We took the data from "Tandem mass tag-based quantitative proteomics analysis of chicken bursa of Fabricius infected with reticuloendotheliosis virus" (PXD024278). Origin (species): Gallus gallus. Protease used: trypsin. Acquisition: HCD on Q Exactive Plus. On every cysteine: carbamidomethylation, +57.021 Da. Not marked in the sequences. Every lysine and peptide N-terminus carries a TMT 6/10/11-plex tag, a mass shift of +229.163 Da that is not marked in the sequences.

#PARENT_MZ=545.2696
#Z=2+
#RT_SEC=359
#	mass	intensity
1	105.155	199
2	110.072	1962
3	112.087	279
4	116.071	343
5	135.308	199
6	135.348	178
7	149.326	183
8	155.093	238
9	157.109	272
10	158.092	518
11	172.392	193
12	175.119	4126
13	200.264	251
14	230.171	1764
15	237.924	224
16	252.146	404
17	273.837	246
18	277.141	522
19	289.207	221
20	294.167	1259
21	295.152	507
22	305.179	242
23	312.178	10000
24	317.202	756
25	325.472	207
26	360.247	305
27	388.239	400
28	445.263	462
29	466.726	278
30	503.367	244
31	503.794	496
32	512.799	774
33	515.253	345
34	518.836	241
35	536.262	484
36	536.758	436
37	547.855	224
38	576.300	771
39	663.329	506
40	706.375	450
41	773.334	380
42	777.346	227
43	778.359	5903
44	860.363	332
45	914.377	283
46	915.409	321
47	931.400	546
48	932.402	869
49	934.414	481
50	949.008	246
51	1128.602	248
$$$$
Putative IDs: {"SAGMSDHR": "confident, 99%"}
Modifications: only the fixed ones; Chemical formula: C40[13C]4H73N14[15N]O15S; Calculated mass: 1088.5236 Da; Error: +1.0 ppm; Share of listed intensity explained: 75%; Cleavage: one end was not made by the enzyme; Residues whose order the peaks leave open: none
Fragment ions:
* 312.178 = y2
* 778.359 = b6
* 175.119 = y1
* 110.072 = H immonium
* 230.171 = whole tag
* 294.167 = y2-18
* 576.300 = b4
* 317.202 = b1
* 158.092 = y1-17
* 295.152 = y2-17
* 663.329 = b5
* 536.262 = prec-18^2
* 445.263 = b3
* 536.758 = prec-17^2
* 388.239 = b2
* 773.334 = y7
* 360.247 = a2
* 112.087 = R-17 immonium
* 157.109 = y1-18
* 289.207 = a1